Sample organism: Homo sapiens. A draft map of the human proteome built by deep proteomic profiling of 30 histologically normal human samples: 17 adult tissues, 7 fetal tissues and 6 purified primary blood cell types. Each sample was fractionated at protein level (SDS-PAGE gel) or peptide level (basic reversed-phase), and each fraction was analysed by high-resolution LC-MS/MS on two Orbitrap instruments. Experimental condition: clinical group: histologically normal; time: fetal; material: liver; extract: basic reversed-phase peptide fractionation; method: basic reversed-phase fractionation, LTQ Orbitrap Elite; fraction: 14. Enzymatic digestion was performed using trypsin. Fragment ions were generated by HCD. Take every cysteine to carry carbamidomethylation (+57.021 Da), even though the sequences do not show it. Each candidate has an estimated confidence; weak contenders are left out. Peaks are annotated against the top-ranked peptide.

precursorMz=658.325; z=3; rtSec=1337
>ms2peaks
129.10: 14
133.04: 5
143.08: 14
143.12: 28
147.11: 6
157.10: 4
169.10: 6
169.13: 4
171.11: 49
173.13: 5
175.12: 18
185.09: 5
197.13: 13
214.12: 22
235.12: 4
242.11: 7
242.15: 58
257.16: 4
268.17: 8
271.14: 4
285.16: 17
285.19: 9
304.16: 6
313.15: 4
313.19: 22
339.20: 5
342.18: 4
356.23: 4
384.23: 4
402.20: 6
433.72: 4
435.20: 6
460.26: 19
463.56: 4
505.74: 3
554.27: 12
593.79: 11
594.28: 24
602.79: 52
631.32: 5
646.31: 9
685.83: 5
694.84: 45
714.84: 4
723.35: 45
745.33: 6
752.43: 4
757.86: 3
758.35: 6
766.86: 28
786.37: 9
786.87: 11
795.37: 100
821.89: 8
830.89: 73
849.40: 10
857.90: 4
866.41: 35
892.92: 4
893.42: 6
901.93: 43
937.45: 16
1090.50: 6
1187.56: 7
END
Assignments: 143.08 int(AA), 143.12 a2, 157.10 int(PS-CO), 171.11 b2, 175.12 y1, 185.09 int(PS), 214.12 int(AAA), 242.11 int(SGP), 242.15 b3, 271.14 int(AAAG), 285.16 int(AAAA), 285.19 a4, 304.16 y2, 313.19 b4, 356.23 a5, 384.23 b5, 433.72 y7^2+, 460.26 y3, 505.74 y9^2+, 554.27 y10^2+, 593.79 y11-H2O^2+, 594.28 y11-NH3^2+, 602.79 y11^2+, 646.31 y12^2+, 685.83 y13-H2O^2+, 694.84 y13^2+, 714.84 y14-NH3^2+, 723.35 y14^2+, 757.86 y15-H2O^2+, 758.35 y15-NH3^2+, 766.86 y15^2+, 786.37 y16-H2O^2+, 786.87 y16-NH3^2+, 795.37 y16^2+, 821.89 y17-H2O^2+, 830.89 y17^2+, 849.40 y7-NH3, 857.90 y18-NH3^2+, 892.92 y19-H2O^2+, 893.42 y19-NH3^2+, 901.93 y19^2+, 937.45 y20^2+, 1090.50 y10-NH3, 1187.56 y11-NH3
Rank 1: VAAAAGSGPSPPGSPGHDRER (confidence 99%)
Modifications: none | Formula: C81H129N29O29 | Protein: Phosphatidylinositol 4-kinase type 2-alpha (PI4K2A, Q9BTU6) | Taxon: Homo sapiens | Observed mass: 1971.953 Da | Order not shown by the fragments: G13-S14, P15-D18